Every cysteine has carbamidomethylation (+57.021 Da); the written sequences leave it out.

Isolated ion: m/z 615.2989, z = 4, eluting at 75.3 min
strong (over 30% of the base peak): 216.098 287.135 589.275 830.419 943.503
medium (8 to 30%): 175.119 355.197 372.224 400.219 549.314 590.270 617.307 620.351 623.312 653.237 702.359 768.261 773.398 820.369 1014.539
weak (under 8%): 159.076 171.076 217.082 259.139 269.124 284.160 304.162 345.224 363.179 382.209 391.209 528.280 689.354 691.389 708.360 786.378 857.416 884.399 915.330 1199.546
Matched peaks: 175.119 [y1 +R], 345.224 [y3 +AV], 549.314 [y5 +GF], 620.351 [y6 +A], 691.389 [y7 +A], 391.209 [b3 +RYA], 617.307 [b5 +PE], 1199.546 [b11], 820.369 [b15²⁺], 884.399 [b16²⁺ +Q]
Possible peptides:
- RYAPEASAESHPDLDQAAGFAVR, fairly high, 90%
PTMs: none
Precursor error: -0.3 ppm
Bonds covered: 9 of 22
From protein: Lysine--tRNA ligase (lysS, Q5LW87)
Species: Ruegeria pomeroyi
Measured neutral mass: 2457.166 Da
Order taken from the database: R1-A3, P4-E5, A6-H11, P12-D15, G19-F20, A21-V22

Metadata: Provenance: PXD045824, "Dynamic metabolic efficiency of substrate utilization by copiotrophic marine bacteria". Species listed for the study: Alteromonas macleodii and Ruegeria pomeroyi DSS-3. Two copiotrophic marine bacteria, Ruegeria pomeroyi DSS-3 and Alteromonas macleodii MIT1002, were grown in batch culture on glucose, acetate, or both at equal carbon equivalents. Growth, uptake, respiration and gene and protein expression were followed through the growth cycle to understand determinants of bacterial growth and carbon use efficiency. Proteomes of biological triplicates were measured by label-free LC-MS/MS. Conditions of this sample: strain: DSS-3; material: cells; medium: glucose + acetate. The proteins underwent trypsin digestion. Acquisition instrument: Orbitrap Fusion.